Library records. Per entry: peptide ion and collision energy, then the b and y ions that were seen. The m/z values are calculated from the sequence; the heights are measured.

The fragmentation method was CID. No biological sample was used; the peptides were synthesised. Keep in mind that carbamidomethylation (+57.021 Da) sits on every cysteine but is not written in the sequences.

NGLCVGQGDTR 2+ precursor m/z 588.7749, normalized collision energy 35
172.072 1 b2
175.119 4 y1
276.167 26 y2
285.156 33 b3
391.194 5 y3
445.186 20 b4
446.701 9 y8++
448.215 20 y4
503.243 28 y9++
531.753 29 y10++
544.255 23 b5
576.274 15 y5
601.276 2 b6
633.295 90 y6
729.335 8 b7
732.363 44 y7
786.356 2 b8
892.394 100 y8
901.383 23 b9
1002.431 7 b10
1005.478 5 y9

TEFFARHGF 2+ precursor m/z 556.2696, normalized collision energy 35
223.108 5 y2
231.098 24 b2
294.156 3 y5++
360.167 13 y3
367.690 11 y6++
376.690 2 b6++
378.166 15 b3
441.224 100 y7++
445.219 14 b7++
473.730 29 b8++
505.746 12 y8++
516.268 24 y4
525.234 21 b4
587.305 39 y5
596.271 1 b5
734.373 60 y6
752.373 22 b6
881.442 63 y7
889.432 9 b7

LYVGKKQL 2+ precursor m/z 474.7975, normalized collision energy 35
258.679 2 y4++
260.160 3 y2
277.155 51 b2
336.724 44 y6++
345.221 1 b6++
376.223 9 b3
388.255 9 y3
409.250 14 b7++
418.255 69 y7++
433.245 2 b4
516.350 4 y4
561.340 3 b5
573.372 49 y5
672.440 100 y6
689.434 11 b6
817.493 2 b7
835.504 7 y7

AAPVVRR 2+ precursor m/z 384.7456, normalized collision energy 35
143.081 1 b2
175.119 10 y1
313.708 100 y5++
331.220 1 y2
339.203 1 b4
349.227 7 y6++
430.288 4 y3
529.357 2 y4
594.372 8 b6
626.410 5 y5

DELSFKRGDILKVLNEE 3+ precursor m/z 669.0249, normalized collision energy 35
245.077 21 b2
277.103 2 y2
358.161 6 b3
391.146 4 y3
422.742 2 y7++
438.732 3 b7++
445.193 3 b4
467.243 4 b8++
504.230 5 y4
524.757 29 b9++
565.309 2 y10++
581.299 21 b10++
592.261 2 b5
603.298 9 y5
637.841 15 b11++
643.359 13 y11++
701.888 15 b12++
707.407 12 y12++
720.356 2 b6
731.393 7 y6
751.422 32 b13++
780.941 29 y13++
807.964 43 b14++
824.457 100 y14++
844.477 13 y7
864.986 47 b15++
876.457 4 b7
880.999 69 y15++
929.507 43 b16++
933.479 2 b8
957.562 19 y8
1048.506 3 b9
1129.610 3 y10
1161.590 2 b10
1274.674 2 b11

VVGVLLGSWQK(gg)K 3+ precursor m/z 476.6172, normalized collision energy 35
199.144 6 b2
424.225 2 y6++
517.309 1 y3
537.309 5 y8++
586.843 1 y9++
615.354 100 y10++
664.888 4 y11++
847.442 1 y6

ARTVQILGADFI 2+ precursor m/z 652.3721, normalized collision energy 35
279.170 9 y2
329.193 1 b3
391.748 3 b7++
394.197 6 y3
428.262 3 b4
455.777 3 b9++
465.234 2 y4
513.291 19 b10++
522.256 25 y5
556.320 9 b5
586.825 100 b11++
635.340 57 y6
669.404 24 b6
748.424 6 y7
782.488 45 b7
839.510 8 b8
876.483 4 y8
910.547 30 b9
975.551 1 y9
1025.574 27 b10
1076.599 2 y10
1172.642 3 b11

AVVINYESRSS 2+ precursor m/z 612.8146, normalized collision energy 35
193.082 8 y2
270.181 27 b3
349.183 11 y3
383.265 17 b4
421.686 1 y7++
436.215 21 y4
478.228 5 y8++
497.308 12 b5
516.777 50 b9++
527.762 31 y9++
560.293 100 b10++
565.258 34 y5
577.296 5 y10++
660.372 9 b6
728.321 30 y6
789.414 11 b7
842.364 71 y7
876.446 6 b8
955.448 38 y8
1032.547 46 b9
1054.516 22 y9
1119.579 1 b10

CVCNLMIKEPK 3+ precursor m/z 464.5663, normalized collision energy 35
147.113 3 y1
187.108 3 y3++
244.166 43 y2
251.155 6 y4++
260.106 11 b2
307.697 3 y5++
373.208 9 y3
420.137 9 b3
429.760 11 y7++
486.781 11 y8++
501.303 9 y4
510.245 6 b8++
534.180 9 b4
566.796 100 y9++
574.767 54 b9++
614.387 17 y5
616.331 14 y10++
623.293 6 b10++
647.264 11 b5
745.428 26 y6
778.304 3 b6
891.389 9 b7

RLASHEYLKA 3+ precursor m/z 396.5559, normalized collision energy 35
135.600 2 b2++
218.150 12 y2
283.164 54 b5++
331.234 6 y3
341.230 8 b3
347.685 65 b6++
380.703 17 y6++
428.262 23 b4
429.217 100 b7++
485.759 54 b8++
494.297 38 y4
516.280 4 y9++
549.806 27 b9++
565.320 17 b5
623.340 31 y5
694.363 8 b6
857.426 4 b7
970.510 4 b8

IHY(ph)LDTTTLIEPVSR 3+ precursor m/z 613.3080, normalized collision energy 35
175.119 1 y1
229.640 5 y4++
262.151 4 y2
294.161 1 y5++
350.703 5 y6++
361.219 2 y3
407.245 17 y7++
412.173 2 b6++
458.272 100 y4
462.697 3 b7++
494.180 13 b3
508.293 5 y9++
513.221 12 b8++
558.817 1 y10++
569.763 49 b9++
587.315 99 y5
607.264 7 b4
626.305 45 b10++
672.872 8 y12++
690.826 63 b11++
700.399 82 y6
722.291 3 b5
739.352 4 b12++
788.887 3 b13++
794.387 4 y13++
813.483 14 y7
823.339 5 b6
832.403 5 b14++
862.916 2 y14++
914.531 4 y8
924.386 5 b7
1025.434 8 b8
1138.518 14 b9
1251.602 2 b10